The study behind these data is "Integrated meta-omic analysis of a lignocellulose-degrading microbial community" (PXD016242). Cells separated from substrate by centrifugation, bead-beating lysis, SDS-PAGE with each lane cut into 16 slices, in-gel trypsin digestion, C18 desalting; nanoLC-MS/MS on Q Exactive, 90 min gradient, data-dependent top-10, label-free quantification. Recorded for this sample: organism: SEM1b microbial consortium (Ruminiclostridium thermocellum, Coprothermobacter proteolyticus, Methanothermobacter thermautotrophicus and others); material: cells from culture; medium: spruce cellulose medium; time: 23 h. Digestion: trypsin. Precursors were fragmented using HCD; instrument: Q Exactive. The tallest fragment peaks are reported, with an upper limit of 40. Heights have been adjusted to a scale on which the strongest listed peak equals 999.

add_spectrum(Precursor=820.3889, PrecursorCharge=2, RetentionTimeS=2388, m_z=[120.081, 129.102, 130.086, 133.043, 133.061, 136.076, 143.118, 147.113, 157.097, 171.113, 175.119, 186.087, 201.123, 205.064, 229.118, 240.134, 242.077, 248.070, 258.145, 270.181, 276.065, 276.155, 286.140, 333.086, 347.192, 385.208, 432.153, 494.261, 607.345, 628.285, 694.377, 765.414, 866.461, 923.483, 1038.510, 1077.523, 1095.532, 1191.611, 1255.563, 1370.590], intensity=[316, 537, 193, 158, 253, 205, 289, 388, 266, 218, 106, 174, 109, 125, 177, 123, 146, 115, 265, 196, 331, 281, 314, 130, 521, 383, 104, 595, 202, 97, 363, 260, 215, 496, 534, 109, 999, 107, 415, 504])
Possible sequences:
- VGIDC(+57.02)GN(+0.98)GTASLFAEK, 0.99
Elemental formula: C69H110N18O26S | Calculated mass: 1638.7559 Da | Intensity explained: 88% | Cleavages seen: 14 of 15 | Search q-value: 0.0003 | Protein match: Phosphomannomutase/phosphoglucomutase (algC, F4LW67) | Protein's organism: Tepidanaerobacter acetatoxydans | Neutral mass: 1638.763 Da
Labelled peaks: 120.081 -> imm(F); 129.102 -> a2; 130.086 -> y1-NH3; 133.043 -> imm(C(cam)); 143.118 -> internal GI-CO; 147.113 -> y1; 157.097 -> b2; 171.113 -> internal GI; 201.123 -> internal SL; 229.118 -> internal ID; 248.070 -> internal DC(+57.02)-CO; 258.145 -> y2-H2O; 270.181 -> b3; 276.065 -> internal DC(+57.02); 276.155 -> y2; 286.140 -> internal GID; 333.086 -> internal DC(+57.02)G; 347.192 -> y3; 385.208 -> b4; 494.261 -> y4; 607.345 -> y5; 628.285 -> y12 2+; 694.377 -> y6; 765.414 -> y7; 866.461 -> y8; 923.483 -> y9; 1038.510 -> y10; 1077.523 -> y11-H2O; 1095.532 -> y11; 1255.563 -> y12; 1370.590 -> y13